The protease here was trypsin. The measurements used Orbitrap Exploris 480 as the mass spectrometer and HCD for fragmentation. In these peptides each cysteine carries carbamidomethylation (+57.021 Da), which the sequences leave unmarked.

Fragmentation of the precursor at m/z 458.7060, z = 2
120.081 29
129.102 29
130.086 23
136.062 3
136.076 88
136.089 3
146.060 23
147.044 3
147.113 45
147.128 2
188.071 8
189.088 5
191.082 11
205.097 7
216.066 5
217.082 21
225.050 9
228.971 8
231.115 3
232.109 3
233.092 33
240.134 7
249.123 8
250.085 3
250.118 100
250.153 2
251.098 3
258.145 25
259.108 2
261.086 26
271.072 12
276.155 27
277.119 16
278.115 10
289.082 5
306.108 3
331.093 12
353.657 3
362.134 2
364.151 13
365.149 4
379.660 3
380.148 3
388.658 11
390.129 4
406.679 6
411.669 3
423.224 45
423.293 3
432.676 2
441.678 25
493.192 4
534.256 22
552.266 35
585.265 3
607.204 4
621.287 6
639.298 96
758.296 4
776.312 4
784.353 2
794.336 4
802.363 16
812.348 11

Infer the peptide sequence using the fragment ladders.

With a charge of 2+, the precursor at m/z 458.7060 amounts to 915.397 Da as a neutral molecule.

y ions: C-terminus first, starting mass water plus a proton (19.018):
y1 147.113: +128.095 = K
y2 276.155: +129.042 = E
y3 423.224: +147.069 = F
y4 552.266: +129.042 = E
y5 639.298: +87.032 = S
y6 802.363: +163.065 = Y
From the final y ion to the whole peptide (MH+): 114.04 = N

b series (read from the N-terminus; start 1.007, a proton):
b2 278.115: +277.108 = maybe N + Y; order not shown
b3 365.149: +87.034 = S

The peptide matched here is NYSEFEK; its mass is calculated as 915.397 Da.

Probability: 99%
Fragment annotation:
| m/z | ion |
|---|---|
| 120.081 | imm. F |
| 129.102 | y1-H2O |
| 130.086 | y1-NH3 |
| 136.076 | imm. Y |
| 147.113 | y1 |
| 189.088 | SE-CO internal |
| 217.082 | SE internal |
| 249.123 | EF-CO internal |
| 250.118 | a2 |
| 258.145 | y2-H2O |
| 259.108 | EF-H2O internal |
| 261.086 | b2-NH3 |
| 276.155 | y2 |
| 277.119 | EF internal |
| 278.115 | b2 |
| 362.134 | YSE-H2O internal |
| 364.151 | SEF internal |
| 365.149 | b3 |
| 380.148 | YSE internal |
| 423.224 | y3 |
| 493.192 | SEFE internal |
| 534.256 | y4-H2O |
| 552.266 | y4 |
| 621.287 | y5-H2O |
| 639.298 | y5 |
| 784.353 | y6-H2O |
| 802.363 | y6 |